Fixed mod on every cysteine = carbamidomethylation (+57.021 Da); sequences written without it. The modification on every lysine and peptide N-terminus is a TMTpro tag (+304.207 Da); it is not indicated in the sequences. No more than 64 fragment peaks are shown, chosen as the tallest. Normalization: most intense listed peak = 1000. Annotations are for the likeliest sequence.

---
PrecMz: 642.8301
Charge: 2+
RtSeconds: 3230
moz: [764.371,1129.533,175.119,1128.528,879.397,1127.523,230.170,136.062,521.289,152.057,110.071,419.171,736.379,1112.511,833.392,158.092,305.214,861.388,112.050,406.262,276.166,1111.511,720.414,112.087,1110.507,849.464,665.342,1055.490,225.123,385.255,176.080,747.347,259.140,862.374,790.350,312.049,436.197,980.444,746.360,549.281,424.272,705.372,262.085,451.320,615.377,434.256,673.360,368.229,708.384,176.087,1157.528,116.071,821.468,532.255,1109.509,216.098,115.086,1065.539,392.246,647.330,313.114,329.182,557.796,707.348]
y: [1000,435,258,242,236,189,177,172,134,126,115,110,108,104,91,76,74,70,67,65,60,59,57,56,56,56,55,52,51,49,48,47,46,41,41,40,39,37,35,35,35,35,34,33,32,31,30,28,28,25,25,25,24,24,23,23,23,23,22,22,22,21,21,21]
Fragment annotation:
y1: 175.119
y2: 276.166
y3: 436.197
y4: 549.281
y6: 707.348
y7: 764.371
y8: 879.397
b1: 406.262
b2: 521.289
b4: 665.342
b5: 736.379
b6: 849.464
y1-NH3: 158.092
y2-NH3: 259.140
y3-NH3: 419.171
y4-NH3: 532.255
y7-H2O: 746.360
y7-NH3: 747.347
y8-H2O: 861.388
y8-NH3: 862.374
b4-H2O: 647.330
a5: 708.384
a6: 821.468
int(GSA): 216.098
int(CT): 262.085
int(GSAL): 329.182
R-NH3 immonium: 112.087
intact tag: 305.214
Proposed sequence: TN(+0.98)GSALCTR
Estimated confidence: firm
Molecular formula: C45[13C]7H90N14[15N]2O19S
Calculated monoisotopic mass: 1283.6464 Da
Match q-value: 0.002
Protein: Protein flightless-1 homolog (FLII, Q13045)
Measured neutral mass: 1283.646 Da
Stretches of unproven order: none

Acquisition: Sampled organism(s): Homo sapiens. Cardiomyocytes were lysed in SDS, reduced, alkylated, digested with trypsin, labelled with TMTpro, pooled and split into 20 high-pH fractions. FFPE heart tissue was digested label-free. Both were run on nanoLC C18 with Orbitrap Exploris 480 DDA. The protease here was trypsin. Fragmentation: HCD; instrument: Orbitrap Exploris 480.